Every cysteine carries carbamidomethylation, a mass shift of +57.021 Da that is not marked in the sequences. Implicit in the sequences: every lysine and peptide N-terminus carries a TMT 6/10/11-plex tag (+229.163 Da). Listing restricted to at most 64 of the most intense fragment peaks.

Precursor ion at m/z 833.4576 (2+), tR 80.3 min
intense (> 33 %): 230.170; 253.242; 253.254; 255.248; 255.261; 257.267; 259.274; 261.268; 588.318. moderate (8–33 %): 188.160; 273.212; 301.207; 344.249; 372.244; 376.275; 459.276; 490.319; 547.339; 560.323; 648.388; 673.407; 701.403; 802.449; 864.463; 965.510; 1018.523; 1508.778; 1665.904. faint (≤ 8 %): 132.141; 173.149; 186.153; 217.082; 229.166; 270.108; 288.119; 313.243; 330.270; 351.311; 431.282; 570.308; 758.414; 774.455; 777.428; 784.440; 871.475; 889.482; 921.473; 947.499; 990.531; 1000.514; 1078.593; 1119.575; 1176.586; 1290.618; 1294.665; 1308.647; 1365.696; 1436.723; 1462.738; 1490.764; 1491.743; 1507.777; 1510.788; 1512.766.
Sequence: AASEITSETGNK
ID confidence: very high
Could also be: none close
Formula: C64[13C]8H122N16[15N]2O26 | Calculated mass: 1664.8987 Da | Mass error: +1.2 ppm | Matched intensity: 47% | Bonds covered: 11 of 11 | Protein: 2,4-dienoyl-CoA reductase, mitochondrial (MGAL_10B021734, A0A8B6EFJ6) | Neutral mass: 1664.901 Da | Order taken from the database: none
Annotation: 376.275 y1, 490.319 y2, 547.339 y3, 648.388 y4, 777.428 y5, 864.463 y6, 965.510 y7, 1078.593 y8, 1294.665 y10, 1365.696 y11, 301.207 b1, 372.244 b2, 459.276 b3, 588.318 b4, 701.403 b5, 802.449 b6, 889.482 b7, 1018.523 b8, 1119.575 b9, 1176.586 b10, 947.499 y7-18, 570.308 b4-18, 784.440 b6-18, 871.475 b7-18, 1000.514 b8-18, 273.212 a1, 344.249 a2, 431.282 a3, 560.323 a4, 673.407 a5, 774.455 a6, 990.531 a8, 1665.904 prec, 270.108 ASE-18 internal, 288.119 ASE internal, 230.170 whole tag

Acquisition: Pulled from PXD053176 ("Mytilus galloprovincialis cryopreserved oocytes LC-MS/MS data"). Derived from Mytilus galloprovincialis. Sample details: material: oocytes; multiplexed conditions: seawater control, DMSO 1.5 M, ethylene glycol 1.5 M, each cryoprotectant with flash freezing or monitored slow freezing; fraction: 3. Proteolysis was carried out with trypsin. The instrument was LTQ Orbitrap Elite.